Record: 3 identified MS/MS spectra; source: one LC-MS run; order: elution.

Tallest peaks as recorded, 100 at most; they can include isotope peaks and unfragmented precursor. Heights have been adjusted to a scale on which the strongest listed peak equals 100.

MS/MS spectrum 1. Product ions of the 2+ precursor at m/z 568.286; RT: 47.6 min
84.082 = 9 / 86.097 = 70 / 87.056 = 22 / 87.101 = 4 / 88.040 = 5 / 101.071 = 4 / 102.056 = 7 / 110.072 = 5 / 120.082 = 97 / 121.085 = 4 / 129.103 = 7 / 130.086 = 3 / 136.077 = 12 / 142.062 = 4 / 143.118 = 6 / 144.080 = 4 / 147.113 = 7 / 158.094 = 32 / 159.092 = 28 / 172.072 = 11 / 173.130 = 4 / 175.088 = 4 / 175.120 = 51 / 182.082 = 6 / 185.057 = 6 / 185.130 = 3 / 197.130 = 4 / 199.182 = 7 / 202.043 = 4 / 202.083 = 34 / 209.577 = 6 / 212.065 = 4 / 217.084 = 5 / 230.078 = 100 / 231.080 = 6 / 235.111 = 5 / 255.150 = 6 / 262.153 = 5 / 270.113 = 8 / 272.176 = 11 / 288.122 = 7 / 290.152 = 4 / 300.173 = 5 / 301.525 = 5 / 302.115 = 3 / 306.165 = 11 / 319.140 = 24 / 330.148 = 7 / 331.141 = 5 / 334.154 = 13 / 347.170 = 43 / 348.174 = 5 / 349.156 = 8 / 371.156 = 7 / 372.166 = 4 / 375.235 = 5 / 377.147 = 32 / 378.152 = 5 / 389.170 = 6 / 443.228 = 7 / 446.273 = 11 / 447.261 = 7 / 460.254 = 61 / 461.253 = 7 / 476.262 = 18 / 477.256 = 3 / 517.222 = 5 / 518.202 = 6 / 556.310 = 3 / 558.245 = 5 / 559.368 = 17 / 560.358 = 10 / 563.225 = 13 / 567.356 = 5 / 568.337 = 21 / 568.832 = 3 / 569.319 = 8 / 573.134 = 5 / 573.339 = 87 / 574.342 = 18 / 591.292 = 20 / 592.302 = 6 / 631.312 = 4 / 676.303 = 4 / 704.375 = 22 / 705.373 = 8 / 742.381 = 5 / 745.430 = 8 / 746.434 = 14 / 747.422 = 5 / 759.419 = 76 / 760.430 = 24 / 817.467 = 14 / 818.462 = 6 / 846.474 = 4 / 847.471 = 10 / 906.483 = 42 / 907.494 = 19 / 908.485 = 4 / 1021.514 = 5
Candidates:
* [Carbamidomethyl]-GDFWLLGDR | good, 90%
Elemental formula: C52H74N14O15 | Monoisotopic mass: 1134.5458 Da | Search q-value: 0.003
Matched peaks: b(2) (230.078); immonium F (120.082); y(5) (573.339); y(6) (759.419); immonium L/I (86.097); y(4) (460.254); y(1) (175.120); y(3) (347.170); y(7) (906.483); a(2) (202.083); y(1)-NH3 (158.094); b(3) (377.147); immonium W (159.092); y(6) M+1 (760.430); a(1) (87.056); y(7) M+1 (907.494); y(5) M+1 (574.342); b(4) (563.225); internal FW (334.154); internal WL-CO (272.176); a(3) (349.156); y(4) M+1 (461.253); y(4)-NH3 (443.228); b(2) M+1 (231.080); y(8) (1021.514); y(3) M+1 (348.174); b(3) M+1 (378.152); immonium D (88.040); internal WL (300.173); b(5) (676.303); b(2)-H2O (212.065); immonium F M+1 (121.085); immonium L/I M+1 (87.101); y(5)-NH3 (556.310)

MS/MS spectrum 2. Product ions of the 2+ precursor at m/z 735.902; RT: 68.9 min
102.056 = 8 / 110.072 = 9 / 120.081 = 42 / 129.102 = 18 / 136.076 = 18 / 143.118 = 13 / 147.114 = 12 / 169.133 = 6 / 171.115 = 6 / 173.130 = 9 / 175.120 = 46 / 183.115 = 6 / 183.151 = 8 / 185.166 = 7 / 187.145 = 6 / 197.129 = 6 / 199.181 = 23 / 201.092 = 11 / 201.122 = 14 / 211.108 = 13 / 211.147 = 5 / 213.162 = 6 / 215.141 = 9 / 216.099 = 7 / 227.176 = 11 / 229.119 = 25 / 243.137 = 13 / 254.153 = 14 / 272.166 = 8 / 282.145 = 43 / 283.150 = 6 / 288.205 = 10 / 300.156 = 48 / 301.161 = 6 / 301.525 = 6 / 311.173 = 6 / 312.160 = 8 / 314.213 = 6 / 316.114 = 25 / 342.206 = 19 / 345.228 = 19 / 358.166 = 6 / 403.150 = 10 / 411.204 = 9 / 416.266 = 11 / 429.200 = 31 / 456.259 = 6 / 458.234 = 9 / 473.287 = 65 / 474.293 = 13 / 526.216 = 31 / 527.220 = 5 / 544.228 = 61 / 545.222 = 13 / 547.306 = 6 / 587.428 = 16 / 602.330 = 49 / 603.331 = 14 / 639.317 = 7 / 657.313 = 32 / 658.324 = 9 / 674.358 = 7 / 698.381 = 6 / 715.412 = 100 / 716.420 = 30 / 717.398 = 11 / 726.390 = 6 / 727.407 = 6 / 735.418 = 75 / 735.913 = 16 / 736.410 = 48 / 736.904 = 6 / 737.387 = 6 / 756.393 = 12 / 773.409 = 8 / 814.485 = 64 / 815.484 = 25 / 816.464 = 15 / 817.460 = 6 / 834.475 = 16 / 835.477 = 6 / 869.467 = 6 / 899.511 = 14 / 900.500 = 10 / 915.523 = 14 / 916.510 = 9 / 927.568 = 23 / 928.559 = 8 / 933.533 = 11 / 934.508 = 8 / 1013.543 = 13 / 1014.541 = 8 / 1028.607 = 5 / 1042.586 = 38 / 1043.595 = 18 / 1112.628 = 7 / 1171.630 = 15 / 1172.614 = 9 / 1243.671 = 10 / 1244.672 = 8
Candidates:
* [Formyl]-LSAEDLVLEGAGLR | good, 85%
Elemental formula: C63H107N17O23 | Monoisotopic mass: 1469.7726 Da | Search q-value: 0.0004
Matched peaks: y(7) (715.412); y(5) (473.287); y(8) (814.485); b(5) (544.228); y(6) (602.330); b(3) (300.156); y(1) (175.120); b(3)-H2O (282.145); y(10) (1042.586); b(6) (657.313); b(5)-H2O (526.216); b(4) (429.200); y(7) M+1 (716.420); internal AED (316.114); b(2) (229.119); y(8) M+1 (815.484); y(9) (927.568); internal VLE (342.206); y(3) (345.228); y(10) M+1 (1043.595); y(11) (1171.630); y(6) M+1 (603.331); a(2) (201.122); internal LE (243.137); y(5) M+1 (474.293); internal GL-CO (143.118); b(2)-H2O (211.108); y(4) (416.266); internal SAED (403.150); y(2) (288.205); internal LE-CO (215.141); a(3) (272.166); immonium E (102.056); internal LV-CO (185.166); y(5)-NH3 (456.259); internal LV (213.162); internal GL (171.115); y(7)-NH3 (698.381); b(3) M+1 (301.161); b(8) (869.467); b(3)-H2O M+1 (283.150); b(5)-H2O M+1 (527.220)

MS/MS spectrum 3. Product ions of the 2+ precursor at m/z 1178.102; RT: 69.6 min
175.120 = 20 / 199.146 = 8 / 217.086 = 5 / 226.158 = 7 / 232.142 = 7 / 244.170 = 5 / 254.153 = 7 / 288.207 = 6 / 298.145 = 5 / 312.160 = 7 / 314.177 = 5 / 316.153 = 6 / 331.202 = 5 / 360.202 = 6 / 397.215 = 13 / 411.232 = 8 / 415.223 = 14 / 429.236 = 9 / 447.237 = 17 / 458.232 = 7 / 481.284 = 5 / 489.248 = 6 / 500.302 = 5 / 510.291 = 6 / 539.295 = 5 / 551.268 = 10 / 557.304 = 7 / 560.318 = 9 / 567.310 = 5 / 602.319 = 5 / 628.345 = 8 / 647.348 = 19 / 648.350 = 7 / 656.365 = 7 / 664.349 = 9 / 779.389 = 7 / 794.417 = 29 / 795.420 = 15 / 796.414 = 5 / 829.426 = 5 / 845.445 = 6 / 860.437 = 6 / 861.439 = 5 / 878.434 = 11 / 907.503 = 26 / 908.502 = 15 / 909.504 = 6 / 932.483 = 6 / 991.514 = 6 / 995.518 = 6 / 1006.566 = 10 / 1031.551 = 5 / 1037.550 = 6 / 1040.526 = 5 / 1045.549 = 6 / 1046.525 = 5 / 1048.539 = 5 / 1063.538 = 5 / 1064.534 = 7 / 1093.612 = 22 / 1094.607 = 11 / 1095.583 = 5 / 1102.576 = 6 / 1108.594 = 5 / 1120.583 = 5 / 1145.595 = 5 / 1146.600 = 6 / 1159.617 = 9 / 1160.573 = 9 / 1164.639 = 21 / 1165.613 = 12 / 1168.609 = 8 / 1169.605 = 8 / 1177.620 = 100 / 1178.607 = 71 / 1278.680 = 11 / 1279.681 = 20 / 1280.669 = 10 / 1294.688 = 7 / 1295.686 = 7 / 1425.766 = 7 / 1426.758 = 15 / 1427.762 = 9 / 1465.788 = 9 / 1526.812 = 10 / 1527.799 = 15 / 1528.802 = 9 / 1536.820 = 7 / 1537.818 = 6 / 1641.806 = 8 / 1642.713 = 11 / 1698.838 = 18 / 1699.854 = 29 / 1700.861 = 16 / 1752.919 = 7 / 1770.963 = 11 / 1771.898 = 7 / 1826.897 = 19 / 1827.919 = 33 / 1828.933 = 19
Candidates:
* VVDTLGAGDTFN[Deamidated]ASVIFSLSQGR | firm, 98%
Elemental formula: C103H163N27O36 | Monoisotopic mass: 2354.1754 Da | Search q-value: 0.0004
Matched peaks: y(18) (1827.919); y(7) (794.417); y(16) (1699.854); y(8) (907.503); y(10) (1093.612); y(11) (1164.639); y(1) (175.120); y(12) (1279.681); y(6) (647.348); y(18) M+1 (1828.933); y(4) (447.237); y(16) M+1 (1700.861); y(7) M+1 (795.420); y(13) (1426.758); y(8) M+1 (908.502); y(14) (1527.799); b(4) (415.223); b(4)-H2O (397.215); y(10) M+1 (1094.607); y(9) (1006.566); y(14) M+1 (1528.802); y(13) M+1 (1427.762); y(5) (560.318); internal VDTL (429.236); precursor-NH3++ (1169.605); b(2) (199.146); y(2) (232.142); b(7) (656.365); y(6) M+1 (648.350); b(5)-H2O (510.291); y(3) (360.202); y(8) M+2 (909.504); internal VDT (316.153); internal DT (217.086); b(3) (314.177); internal VDT-H2O (298.145); b(6)-H2O (567.310)

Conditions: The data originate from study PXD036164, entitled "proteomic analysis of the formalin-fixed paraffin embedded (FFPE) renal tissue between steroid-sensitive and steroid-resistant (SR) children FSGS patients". Organism of origin: Homo sapiens. Sample details: material: kidney biopsy, formalin-fixed paraffin-embedded; clinical group: focal segmental glomerulosclerosis (children). Digestion enzyme: trypsin. Measured on Q Exactive HF (HCD).